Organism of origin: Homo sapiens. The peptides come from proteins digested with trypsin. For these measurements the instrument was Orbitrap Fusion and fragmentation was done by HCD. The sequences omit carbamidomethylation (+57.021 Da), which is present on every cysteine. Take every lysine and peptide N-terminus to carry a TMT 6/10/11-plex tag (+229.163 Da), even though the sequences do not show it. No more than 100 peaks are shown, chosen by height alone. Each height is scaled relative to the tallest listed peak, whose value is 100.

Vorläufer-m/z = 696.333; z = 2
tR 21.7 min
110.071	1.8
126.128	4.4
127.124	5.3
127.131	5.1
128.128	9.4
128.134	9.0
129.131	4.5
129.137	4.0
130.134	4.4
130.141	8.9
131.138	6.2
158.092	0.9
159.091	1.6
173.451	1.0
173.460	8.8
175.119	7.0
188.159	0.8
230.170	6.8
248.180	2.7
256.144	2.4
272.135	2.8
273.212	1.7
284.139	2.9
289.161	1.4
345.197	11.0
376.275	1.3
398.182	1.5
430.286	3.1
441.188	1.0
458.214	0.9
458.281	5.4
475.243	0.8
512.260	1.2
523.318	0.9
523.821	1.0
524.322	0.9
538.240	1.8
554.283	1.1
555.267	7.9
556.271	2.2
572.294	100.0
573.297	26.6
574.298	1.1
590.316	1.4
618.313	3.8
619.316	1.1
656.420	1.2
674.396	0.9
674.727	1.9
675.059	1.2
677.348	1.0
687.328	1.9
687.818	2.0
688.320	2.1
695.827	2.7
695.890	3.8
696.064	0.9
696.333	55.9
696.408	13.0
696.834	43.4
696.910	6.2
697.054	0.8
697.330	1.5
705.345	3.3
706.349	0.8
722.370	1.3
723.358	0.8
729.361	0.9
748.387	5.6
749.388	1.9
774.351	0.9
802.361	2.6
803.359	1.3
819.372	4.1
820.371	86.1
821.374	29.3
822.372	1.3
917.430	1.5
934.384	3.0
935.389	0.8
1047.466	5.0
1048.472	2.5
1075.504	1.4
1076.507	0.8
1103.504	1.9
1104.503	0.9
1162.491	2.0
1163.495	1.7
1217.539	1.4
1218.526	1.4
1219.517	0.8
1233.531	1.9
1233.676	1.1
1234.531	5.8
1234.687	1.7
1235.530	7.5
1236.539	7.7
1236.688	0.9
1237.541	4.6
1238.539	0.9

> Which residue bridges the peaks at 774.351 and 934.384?
The residue mass of cysteine (C) with carbamidomethylation is 160.031, which matches the gap of 160.033.

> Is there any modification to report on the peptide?
Negative.

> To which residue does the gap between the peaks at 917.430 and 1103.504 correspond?
Gap 186.074: tryptophan (W), residue mass 186.079.

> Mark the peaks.
* 175.119 = y1
* 289.161 = y2
* 475.243 = y3
* 572.294 = y4
* 687.328 = y5
* 774.351 = y6
* 934.384 = y7
* 1047.466 = y8
* 345.197 = b1
* 458.281 = b2
* 618.313 = b3
* 705.345 = b4
* 820.371 = b5
* 917.430 = b6
* 1103.504 = b7
* 1217.539 = b8
* 158.092 = y1-NH3
* 272.135 = y2-NH3
* 458.214 = y3-NH3
* 554.283 = y4-H2O
* 555.267 = y4-NH3
* 802.361 = b5-H2O
* 430.286 = a2
* 590.316 = a3
* 677.348 = a4
* 1075.504 = a7
* 687.818 = precursor-NH3²⁺
* 696.333 = precursor²⁺
* 256.144 = internal PW-CO
* 284.139 = internal PW
* 398.182 = internal PWN
* 159.091 = Imm-W
* 230.170 = cleaved tag
* 126.128 = reporter
* 127.124 = reporter
* 127.131 = reporter
* 128.128 = reporter
* 128.134 = reporter
* 129.131 = reporter
* 129.137 = reporter
* 130.134 = reporter
* 130.141 = reporter
* 131.138 = reporter
* 556.271 = y4-NH3+i
* 573.297 = y4+i
* 574.298 = y4+2i
* 619.316 = b3+i
* 688.320 = precursor-NH3²⁺+i
* 696.834 = precursor²⁺+i
* 697.330 = precursor²⁺+2i
* 706.349 = b4+i
* 803.359 = b5-H2O+i
* 821.374 = b5+i
* 822.372 = b5+2i
* 935.389 = y7+i
* 1048.472 = y8+i
* 1076.507 = a7+i
* 1104.503 = b7+i

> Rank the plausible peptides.
DICSDPWNR (very high, 99%)

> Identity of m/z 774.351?
m/z 774.351 is identified as y6, representing the last 6 residues (SDPWNR), charge 1+.